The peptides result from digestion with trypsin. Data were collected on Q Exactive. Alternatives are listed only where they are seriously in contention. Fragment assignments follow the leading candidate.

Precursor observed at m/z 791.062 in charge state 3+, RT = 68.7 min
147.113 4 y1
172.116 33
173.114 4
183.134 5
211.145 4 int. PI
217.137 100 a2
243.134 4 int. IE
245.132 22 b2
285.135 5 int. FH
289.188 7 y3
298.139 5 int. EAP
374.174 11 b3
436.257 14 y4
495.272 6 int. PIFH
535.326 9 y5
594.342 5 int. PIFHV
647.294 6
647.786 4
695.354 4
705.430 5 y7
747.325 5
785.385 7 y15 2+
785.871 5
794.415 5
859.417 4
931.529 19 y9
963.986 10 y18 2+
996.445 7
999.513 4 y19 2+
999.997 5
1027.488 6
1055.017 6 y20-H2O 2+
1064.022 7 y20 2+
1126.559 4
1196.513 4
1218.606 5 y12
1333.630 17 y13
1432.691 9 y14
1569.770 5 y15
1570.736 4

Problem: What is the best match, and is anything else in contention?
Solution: MIEAPIFHVN(deam)GDDPEAVVFAAK
Posterior probability: 99%

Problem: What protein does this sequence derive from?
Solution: 2-oxoglutarate dehydrogenase E1 component (sucA, Q57AX5), residues 469 to 490.

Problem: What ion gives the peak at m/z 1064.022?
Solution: m/z 1064.022 = y20 2+; the last 20 residues (EAPIFHVNGDDPEAVVFAAK), charge 2+.

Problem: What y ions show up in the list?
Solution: y1, y3, y4, y5, y7, y9, y12, y13, y14, y15, y18, y19 and y20.

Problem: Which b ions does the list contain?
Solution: b2 and b3.